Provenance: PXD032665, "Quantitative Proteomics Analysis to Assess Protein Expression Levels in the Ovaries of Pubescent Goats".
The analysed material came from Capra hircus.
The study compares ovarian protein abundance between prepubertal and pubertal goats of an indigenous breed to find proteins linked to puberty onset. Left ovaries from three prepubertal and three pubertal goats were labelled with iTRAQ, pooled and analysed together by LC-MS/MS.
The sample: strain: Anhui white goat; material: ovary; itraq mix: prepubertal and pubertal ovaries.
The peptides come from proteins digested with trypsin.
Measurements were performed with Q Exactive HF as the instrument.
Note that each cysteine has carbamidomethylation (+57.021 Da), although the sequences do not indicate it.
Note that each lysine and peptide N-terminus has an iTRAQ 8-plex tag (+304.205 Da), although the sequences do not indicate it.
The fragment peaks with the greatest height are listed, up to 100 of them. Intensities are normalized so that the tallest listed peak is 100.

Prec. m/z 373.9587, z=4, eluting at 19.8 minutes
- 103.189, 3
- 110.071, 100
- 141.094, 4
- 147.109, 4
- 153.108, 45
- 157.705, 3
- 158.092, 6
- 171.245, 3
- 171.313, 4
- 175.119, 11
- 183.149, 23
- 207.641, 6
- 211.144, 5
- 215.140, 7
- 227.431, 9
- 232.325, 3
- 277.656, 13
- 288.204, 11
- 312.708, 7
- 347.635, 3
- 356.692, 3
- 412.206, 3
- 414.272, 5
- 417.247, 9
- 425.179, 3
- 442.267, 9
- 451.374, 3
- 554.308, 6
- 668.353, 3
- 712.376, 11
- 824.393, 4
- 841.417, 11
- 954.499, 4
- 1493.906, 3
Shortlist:
1) HPLEGTHELR 99%
PTMs: only the fixed ones | Calculated mass: 1491.8101 Da | Precursor mass error: -2.9 ppm | Share of listed intensity explained: 68% | Neutral mass: 1491.806 Da | Residues whose order the peaks leave open: G5-T6
Ions assigned: imm(H) = 110.071 | y1-NH3 = 158.092 | y1 = 175.119 | PL-CO internal = 183.149 | PL internal = 211.144 | y4^2 = 277.656 | y2 = 288.204 | y6^2 = 356.692 | y7-H2O^2 = 412.206 | a1 = 414.272 | y3 = 417.247 | EGTH internal = 425.179 | b1 = 442.267 | y4 = 554.308 | y6 = 712.376 | y7-NH3 = 824.393 | y7 = 841.417 | y8 = 954.499